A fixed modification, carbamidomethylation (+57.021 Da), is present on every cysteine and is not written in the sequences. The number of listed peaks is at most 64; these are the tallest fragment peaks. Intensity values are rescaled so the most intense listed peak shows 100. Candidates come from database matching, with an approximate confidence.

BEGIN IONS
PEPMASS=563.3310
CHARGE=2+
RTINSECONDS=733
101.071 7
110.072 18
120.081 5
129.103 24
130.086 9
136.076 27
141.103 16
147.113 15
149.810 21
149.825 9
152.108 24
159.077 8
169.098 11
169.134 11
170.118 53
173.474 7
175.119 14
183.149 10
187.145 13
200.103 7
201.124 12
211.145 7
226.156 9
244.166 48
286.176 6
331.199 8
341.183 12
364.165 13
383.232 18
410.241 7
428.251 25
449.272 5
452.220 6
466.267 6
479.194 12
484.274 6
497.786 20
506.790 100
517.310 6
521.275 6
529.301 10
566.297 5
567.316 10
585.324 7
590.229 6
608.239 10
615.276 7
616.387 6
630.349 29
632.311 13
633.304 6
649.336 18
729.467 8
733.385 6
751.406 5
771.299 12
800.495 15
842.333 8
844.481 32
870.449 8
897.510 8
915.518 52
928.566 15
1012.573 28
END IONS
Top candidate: IPAK[+86.0368]TTPSPK [90%]
Mods: hydroxyisobutyrylation on K4; Backbone bonds with an ion: 9 of 9; Protein match: Microtubule-associated protein tau (Mapt, P10637); Location: 463-472; Species: Mus musculus; Order taken from the database: none
Labelled peaks: 147.113 [y1], 244.166 [y2], 331.199 [y3], 428.251 [y4], 529.301 [y5], 630.349 [y6], 844.481 [y7], 915.518 [y8], 1012.573 [y9], 506.790 [y9(2+)], 211.145 [b2], 129.103 [y1-H2O], 130.086 [y1-NH3], 226.156 [y2-H2O], 410.241 [y4-H2O], 897.510 [y8-H2O], 497.786 [y9-H2O(2+)], 183.149 [a2], 141.103 [int. PA-CO], 169.098 [int. PA], 286.176 [int. AK[+86.0368]], 383.232 [int. PAK[+86.0368]], 585.324 [int. PAK[+86.0368]TT]

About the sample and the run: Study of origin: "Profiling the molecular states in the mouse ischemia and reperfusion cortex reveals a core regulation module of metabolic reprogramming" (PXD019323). Taxonomy: Mus musculus. The proteins had been digested by trypsin. The instrument was Q Exactive Plus, and the fragmentation method was HCD.